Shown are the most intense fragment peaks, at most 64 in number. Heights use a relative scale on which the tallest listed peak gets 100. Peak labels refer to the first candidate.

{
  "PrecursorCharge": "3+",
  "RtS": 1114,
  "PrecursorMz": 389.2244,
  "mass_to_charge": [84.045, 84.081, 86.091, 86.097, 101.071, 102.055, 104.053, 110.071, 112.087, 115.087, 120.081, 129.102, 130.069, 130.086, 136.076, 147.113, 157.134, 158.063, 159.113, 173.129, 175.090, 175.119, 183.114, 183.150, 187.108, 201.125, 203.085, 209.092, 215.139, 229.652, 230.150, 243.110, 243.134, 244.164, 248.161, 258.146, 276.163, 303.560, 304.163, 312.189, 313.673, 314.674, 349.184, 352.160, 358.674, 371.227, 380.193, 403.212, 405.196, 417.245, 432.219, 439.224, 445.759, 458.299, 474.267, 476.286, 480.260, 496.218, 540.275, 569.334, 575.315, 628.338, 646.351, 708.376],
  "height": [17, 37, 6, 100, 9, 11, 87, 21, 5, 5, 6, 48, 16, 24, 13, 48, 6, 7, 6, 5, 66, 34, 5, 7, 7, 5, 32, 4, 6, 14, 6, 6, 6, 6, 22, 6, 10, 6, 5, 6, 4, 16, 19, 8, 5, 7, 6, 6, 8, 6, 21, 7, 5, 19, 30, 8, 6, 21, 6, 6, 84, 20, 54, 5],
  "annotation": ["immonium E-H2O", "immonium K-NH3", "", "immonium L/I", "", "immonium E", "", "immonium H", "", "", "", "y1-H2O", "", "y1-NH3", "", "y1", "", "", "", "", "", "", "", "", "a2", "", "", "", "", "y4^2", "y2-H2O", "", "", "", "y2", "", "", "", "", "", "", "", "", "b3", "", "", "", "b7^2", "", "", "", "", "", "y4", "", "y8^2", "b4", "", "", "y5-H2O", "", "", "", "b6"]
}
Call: (+27.99)-SVHKVEPITK (65%) or S(+27.99)VHKVEPITK (15%) or another sequence or form (20%)
Observed mass: 1164.651 Da

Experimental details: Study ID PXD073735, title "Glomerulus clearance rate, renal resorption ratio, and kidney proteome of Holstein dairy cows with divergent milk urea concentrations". The biological material was derived from Bos taurus. Recorded for this sample: strain: German Holstein; material: kidney cortex and medulla; medium: total mixed ration, 15% crude protein. The sample was digested using trypsin. The instrument in this experiment was Q Exactive HF.